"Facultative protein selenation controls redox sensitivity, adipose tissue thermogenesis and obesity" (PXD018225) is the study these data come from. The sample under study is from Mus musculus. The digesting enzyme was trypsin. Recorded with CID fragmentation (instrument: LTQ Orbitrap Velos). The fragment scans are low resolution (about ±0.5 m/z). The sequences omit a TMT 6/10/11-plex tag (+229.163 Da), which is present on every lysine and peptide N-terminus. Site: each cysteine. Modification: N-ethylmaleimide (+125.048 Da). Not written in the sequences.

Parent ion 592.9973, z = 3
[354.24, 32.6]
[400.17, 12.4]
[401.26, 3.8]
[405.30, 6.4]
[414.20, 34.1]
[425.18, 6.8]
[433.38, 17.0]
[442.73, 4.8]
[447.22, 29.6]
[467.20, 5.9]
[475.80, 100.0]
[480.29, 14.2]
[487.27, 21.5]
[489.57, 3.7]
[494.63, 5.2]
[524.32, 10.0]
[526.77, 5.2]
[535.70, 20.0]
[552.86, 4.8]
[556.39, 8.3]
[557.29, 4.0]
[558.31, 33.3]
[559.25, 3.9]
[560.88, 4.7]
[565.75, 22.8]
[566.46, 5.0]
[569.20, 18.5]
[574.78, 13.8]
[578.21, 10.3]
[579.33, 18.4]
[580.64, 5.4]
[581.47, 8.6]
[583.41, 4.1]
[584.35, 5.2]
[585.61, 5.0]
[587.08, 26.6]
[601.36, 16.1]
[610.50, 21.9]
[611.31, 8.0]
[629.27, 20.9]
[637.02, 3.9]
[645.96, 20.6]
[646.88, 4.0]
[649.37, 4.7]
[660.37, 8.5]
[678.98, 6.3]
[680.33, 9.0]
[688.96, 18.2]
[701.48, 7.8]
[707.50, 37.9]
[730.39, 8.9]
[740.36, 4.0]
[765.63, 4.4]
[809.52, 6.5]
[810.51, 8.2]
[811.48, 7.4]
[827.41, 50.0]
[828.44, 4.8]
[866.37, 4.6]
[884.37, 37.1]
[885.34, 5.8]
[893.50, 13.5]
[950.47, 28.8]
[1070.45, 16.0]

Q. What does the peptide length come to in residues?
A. A total of 15 residues.

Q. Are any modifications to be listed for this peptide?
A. None to report.

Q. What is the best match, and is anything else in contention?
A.
1. LHVQWGPTAASPAGR - very high, 99%

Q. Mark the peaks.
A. [(354.24, "b4++"), (400.17, "y4+"), (401.26, "y4+ iso1"), (414.20, "y9++"), (442.73, "y10++"), (447.22, "b5++"), (475.80, "b6++"), (480.29, "b2+"), (487.27, "y5+"), (524.32, "b7++"), (535.70, "y11++"), (558.31, "y6+"), (559.25, "y6+ iso1"), (565.75, "b8-H2O++"), (574.78, "b8++"), (579.33, "b3+"), (587.08, "parent-H2O+++"), (601.36, "b9-H2O++"), (610.50, "b9++"), (629.27, "y7+"), (645.96, "b10++"), (649.37, "y13++"), (680.33, "b11-H2O++"), (707.50, "b4+"), (730.39, "y8+"), (827.41, "y9+"), (828.44, "y9+ iso1"), (866.37, "y10-H2O+"), (884.37, "y10+"), (885.34, "y10+ iso1"), (893.50, "b5+"), (950.47, "b6+"), (1070.45, "y11+")]